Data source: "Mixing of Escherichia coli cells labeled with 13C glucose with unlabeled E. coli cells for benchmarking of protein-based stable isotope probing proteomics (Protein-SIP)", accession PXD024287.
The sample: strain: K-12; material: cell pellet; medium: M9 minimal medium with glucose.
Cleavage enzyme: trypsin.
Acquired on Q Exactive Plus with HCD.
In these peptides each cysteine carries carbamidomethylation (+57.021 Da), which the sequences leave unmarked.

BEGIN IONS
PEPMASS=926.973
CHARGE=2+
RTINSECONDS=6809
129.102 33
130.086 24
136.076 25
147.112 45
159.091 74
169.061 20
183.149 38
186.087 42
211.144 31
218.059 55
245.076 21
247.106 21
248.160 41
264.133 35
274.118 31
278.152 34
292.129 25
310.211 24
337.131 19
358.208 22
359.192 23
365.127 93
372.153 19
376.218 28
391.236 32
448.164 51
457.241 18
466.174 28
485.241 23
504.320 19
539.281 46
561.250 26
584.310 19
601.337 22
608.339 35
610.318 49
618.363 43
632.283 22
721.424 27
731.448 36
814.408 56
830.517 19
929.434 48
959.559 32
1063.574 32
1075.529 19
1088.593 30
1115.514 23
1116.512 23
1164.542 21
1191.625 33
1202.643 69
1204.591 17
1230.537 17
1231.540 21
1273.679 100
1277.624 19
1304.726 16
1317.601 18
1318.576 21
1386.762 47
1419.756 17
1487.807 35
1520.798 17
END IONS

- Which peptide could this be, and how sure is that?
  GQFTDLQDQVISNLFK [0.99]

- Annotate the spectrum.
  {"147.112": "y1", "186.087": "b2", "608.339": "y5", "129.102": "y1-H2O", "1191.625": "y10", "1063.574": "y9", "721.424": "y6", "130.086": "y1-NH3", "1116.512": "b10-NH3+i", "1115.514": "b10-NH3", "169.061": "b2-NH3", "1419.756": "y12", "1520.798": "y13", "1304.726": "y11"}
Another precursor seems to contribute: CGFTLANEEVINLLMK (2+, m/z 926.47): b2 218.059, y2 278.152, b3 365.127, y3 391.236, b4 466.174, y4 504.320, y5 618.363, y6 731.448, y7 830.517, y8 959.559, y10 1202.643, y11 1273.679, y12 1386.762, y13 1487.807